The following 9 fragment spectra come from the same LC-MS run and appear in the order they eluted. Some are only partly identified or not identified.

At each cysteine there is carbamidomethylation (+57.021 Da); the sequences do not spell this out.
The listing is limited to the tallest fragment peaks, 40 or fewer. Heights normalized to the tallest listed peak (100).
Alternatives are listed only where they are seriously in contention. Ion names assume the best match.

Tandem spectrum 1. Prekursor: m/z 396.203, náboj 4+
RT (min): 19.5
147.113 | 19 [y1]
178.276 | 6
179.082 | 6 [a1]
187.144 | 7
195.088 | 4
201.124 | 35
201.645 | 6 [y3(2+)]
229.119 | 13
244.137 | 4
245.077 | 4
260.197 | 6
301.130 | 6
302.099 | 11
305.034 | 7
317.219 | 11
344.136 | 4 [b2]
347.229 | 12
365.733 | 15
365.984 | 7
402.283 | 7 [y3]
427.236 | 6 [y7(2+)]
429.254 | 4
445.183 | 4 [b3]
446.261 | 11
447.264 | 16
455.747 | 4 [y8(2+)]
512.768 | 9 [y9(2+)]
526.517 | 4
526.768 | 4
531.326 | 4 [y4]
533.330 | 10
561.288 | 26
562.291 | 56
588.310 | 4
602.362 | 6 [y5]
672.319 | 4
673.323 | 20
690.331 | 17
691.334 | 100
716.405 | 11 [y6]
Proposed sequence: (+43.01)-YHTINGHNAEVRK
Confidence: 0.85
Also possible: n/a
PTMs: carbamylation on the N-terminus | Cleavages seen: 10 of 12

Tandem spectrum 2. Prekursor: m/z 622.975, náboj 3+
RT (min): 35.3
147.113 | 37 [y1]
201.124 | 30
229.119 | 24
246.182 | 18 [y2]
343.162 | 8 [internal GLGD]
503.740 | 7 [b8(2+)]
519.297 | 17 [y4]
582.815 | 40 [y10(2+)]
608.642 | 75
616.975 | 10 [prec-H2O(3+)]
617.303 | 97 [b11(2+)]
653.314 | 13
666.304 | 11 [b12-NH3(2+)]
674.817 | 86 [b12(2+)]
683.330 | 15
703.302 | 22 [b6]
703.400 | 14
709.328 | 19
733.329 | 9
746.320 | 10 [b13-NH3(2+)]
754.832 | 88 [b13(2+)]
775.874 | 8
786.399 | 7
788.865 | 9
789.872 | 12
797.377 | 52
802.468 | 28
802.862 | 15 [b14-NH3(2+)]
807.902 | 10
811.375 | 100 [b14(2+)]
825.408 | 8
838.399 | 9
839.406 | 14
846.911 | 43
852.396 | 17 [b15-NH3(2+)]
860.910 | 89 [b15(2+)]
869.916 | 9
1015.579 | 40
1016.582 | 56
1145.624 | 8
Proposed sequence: (+43.01)-SGTEREFRGLGDCLVK
Confidence: 0.35
Also possible: n/a

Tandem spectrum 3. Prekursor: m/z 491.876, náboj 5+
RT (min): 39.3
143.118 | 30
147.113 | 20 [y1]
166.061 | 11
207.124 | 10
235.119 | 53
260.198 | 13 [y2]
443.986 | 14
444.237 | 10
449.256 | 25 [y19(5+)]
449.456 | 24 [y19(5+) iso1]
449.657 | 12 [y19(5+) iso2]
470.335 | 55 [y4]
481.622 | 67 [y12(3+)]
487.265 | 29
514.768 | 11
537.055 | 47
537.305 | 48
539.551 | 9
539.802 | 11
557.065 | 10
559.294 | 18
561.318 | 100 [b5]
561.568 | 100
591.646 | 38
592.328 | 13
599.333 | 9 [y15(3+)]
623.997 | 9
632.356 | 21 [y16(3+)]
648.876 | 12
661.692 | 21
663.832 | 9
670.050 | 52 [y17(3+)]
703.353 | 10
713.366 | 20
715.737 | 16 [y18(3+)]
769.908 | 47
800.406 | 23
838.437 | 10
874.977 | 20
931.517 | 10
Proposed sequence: (+43.01)-GIPHLVTHDARTIRYPDPLIK
Confidence: 0.30
Also possible: n/a

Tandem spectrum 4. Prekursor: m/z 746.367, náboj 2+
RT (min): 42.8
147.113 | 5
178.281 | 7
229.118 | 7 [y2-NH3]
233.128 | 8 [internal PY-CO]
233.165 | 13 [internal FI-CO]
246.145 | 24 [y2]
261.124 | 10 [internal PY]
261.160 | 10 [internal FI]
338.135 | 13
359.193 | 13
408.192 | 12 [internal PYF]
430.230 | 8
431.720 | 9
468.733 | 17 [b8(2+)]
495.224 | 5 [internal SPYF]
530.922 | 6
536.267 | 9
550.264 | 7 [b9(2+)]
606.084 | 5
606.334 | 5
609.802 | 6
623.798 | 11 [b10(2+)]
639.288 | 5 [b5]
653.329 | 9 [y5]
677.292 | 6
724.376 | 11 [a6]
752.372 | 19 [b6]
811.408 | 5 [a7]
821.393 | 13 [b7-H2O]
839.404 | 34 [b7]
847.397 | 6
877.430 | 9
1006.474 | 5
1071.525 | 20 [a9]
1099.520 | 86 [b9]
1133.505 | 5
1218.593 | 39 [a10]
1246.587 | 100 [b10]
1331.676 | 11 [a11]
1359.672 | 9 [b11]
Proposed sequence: FDRGYISPYFIN
Confidence: 0.99
Also possible: n/a
PTMs: none | Cleavages seen: 7 of 11

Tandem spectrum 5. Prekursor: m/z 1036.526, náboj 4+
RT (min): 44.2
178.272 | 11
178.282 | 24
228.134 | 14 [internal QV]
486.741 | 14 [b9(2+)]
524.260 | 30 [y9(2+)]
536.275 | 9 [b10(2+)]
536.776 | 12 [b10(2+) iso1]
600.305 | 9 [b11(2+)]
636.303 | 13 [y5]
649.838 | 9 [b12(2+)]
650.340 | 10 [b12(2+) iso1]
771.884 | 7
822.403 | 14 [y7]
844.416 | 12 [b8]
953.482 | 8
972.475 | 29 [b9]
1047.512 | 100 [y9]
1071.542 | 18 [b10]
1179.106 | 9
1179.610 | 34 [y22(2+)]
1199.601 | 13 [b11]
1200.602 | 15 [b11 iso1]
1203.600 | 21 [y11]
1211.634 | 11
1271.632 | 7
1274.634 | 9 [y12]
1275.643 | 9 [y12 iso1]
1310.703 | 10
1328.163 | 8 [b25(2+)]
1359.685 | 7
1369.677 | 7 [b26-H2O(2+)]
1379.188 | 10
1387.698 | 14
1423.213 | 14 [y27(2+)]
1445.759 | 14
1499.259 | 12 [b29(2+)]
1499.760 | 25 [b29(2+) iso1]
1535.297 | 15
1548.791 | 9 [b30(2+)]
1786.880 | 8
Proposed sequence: EIRESTGAQVQVAGDMLPN(+0.98)STERAITIAGVPQSVTECVK
Confidence: 0.60
Also possible: n/a

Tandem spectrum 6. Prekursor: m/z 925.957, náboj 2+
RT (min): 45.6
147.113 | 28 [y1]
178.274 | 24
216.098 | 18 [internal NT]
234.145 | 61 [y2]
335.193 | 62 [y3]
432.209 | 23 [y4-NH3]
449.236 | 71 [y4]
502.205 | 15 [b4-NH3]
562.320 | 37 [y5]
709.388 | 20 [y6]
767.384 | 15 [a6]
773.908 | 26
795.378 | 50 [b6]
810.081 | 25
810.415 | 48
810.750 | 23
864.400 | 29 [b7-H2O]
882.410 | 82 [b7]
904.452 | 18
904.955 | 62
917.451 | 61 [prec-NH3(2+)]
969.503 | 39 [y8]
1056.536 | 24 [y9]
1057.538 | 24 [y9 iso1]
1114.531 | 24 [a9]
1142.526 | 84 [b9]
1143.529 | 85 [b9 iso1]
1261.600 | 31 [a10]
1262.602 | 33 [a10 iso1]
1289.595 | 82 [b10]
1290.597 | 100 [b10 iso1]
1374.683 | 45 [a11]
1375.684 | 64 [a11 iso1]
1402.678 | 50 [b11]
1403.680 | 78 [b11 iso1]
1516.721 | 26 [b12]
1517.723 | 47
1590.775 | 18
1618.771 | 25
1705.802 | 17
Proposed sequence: (+43.01)-FDRGYISPYFINTSK
Confidence: 0.75
Also possible: n/a

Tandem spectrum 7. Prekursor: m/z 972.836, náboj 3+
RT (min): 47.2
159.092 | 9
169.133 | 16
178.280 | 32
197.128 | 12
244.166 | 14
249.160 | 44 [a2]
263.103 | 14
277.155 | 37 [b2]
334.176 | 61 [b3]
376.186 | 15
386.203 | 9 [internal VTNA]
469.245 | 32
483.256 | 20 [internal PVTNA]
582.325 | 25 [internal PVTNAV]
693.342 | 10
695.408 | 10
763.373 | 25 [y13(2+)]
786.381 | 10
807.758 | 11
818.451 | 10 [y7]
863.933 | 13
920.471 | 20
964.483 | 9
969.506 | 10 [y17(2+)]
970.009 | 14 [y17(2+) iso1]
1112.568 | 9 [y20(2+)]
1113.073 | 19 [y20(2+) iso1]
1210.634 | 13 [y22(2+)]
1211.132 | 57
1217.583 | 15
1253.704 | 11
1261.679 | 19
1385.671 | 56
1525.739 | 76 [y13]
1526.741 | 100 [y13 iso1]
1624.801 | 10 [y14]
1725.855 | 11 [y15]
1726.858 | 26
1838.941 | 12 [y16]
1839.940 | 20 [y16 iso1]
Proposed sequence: YLGYPVTNAVITVPAYFNDSQRQATK
Confidence: 0.90
Also possible: n/a
PTMs: none | Cleavages seen: 10 of 25

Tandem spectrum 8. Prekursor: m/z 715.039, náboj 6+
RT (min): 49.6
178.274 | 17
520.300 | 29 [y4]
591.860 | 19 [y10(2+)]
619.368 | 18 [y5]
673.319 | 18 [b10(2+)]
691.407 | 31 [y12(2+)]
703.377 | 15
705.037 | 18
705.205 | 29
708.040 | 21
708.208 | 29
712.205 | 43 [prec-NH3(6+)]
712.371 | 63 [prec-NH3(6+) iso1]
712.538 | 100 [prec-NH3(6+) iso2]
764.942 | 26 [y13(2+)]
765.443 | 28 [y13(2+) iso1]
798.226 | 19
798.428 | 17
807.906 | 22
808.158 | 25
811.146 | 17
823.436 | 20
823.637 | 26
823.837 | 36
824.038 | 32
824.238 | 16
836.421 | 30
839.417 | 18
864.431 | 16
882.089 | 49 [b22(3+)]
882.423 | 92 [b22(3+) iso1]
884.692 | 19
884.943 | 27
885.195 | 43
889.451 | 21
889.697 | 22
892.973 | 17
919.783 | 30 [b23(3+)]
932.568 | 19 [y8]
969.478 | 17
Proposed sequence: (+43.01)-EQEFRSIFQHIQSAQSQRSPSELFAQHIVTIVHHVK
Confidence: 0.30
Also possible: n/a

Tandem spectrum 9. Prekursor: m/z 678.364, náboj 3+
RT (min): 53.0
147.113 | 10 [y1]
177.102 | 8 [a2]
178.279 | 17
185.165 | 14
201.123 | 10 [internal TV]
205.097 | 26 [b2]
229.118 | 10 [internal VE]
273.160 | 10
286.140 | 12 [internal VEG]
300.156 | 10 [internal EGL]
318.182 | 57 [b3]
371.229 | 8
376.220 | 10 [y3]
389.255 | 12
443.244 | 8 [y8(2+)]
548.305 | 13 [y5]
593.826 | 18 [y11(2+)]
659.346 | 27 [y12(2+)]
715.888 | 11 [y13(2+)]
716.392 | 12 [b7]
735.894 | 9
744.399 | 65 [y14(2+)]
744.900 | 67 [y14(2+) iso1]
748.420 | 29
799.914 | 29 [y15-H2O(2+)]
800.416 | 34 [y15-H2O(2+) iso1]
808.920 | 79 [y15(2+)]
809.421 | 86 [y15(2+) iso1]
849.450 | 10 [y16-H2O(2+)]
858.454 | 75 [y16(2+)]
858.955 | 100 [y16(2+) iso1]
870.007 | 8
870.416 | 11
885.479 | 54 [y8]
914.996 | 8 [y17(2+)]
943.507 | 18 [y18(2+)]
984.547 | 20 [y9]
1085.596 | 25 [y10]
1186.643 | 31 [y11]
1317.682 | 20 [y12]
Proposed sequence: FGIVEGLMTTVH(+15.99)AITATQK
Confidence: 0.99
Also possible: n/a
PTMs: oxidation on H12 | Cleavages seen: 14 of 18

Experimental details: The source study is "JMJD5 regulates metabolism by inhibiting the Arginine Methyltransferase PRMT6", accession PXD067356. Species in the dataset: Homo sapiens and Mus musculus. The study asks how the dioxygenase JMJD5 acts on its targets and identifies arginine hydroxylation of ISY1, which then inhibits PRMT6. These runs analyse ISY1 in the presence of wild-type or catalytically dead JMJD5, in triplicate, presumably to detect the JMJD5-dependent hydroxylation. Experimental condition: genotype: JMJD5 catalytically dead mutant. The protease here was trypsin. Data were collected with HCD fragmentation on Orbitrap Fusion Lumos.